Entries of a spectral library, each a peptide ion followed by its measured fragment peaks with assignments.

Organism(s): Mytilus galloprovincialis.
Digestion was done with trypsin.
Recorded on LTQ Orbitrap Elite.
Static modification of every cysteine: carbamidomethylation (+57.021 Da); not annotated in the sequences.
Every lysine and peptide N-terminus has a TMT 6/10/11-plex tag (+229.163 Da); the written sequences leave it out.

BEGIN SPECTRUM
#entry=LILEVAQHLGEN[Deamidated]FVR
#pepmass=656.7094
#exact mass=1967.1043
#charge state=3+
m/z (Th)|abundance|label
101.070|7|imm Q
102.055|6|imm E
110.071|73|imm H
120.081|6|imm F
142.098|2|
158.092|3|y1-NH3
175.119|22|y1
178.134|3|
199.180|2|IL-CO internal
219.149|5|FV-CO internal
220.120|2|
221.104|8|
223.155|10|HL-CO internal
227.176|2|IL internal
230.170|14|cleaved tag
235.108|6|N[Deamidated]F-CO internal
243.135|3|LE internal
247.145|3|FV internal
249.098|8|
251.151|7|HL internal
253.242|6|
253.254|4|
255.248|4|
255.261|5|
257.161|7|y2-NH3
257.255|6|
259.262|8|
259.275|5|
261.268|5|
263.103|4|N[Deamidated]F internal
266.125|2|QH internal
274.187|4|y2
315.260|8|a1
343.254|27|b1
404.230|4|y3-NH3
421.173|2|
421.256|63|y3
428.344|5|a2
447.236|3|
456.339|36|b2
490.278|4|
518.273|2|y4-H2O
519.254|4|y4-NH3
536.283|21|y4
541.429|3|a3
552.242|3|
569.423|40|b3
665.325|3|y5
670.470|11|a4
673.318|2|
697.466|2|
698.465|100|b4
722.347|32|y6
769.537|5|a5
797.534|37|b5
835.431|29|y7
840.574|2|a6
868.570|27|b6
885.598|8|
968.632|2|a7
972.490|10|y8
996.630|12|b7
1083.525|4|y9-NH3
1171.583|3|y10
END SPECTRUM
ID confidence: confident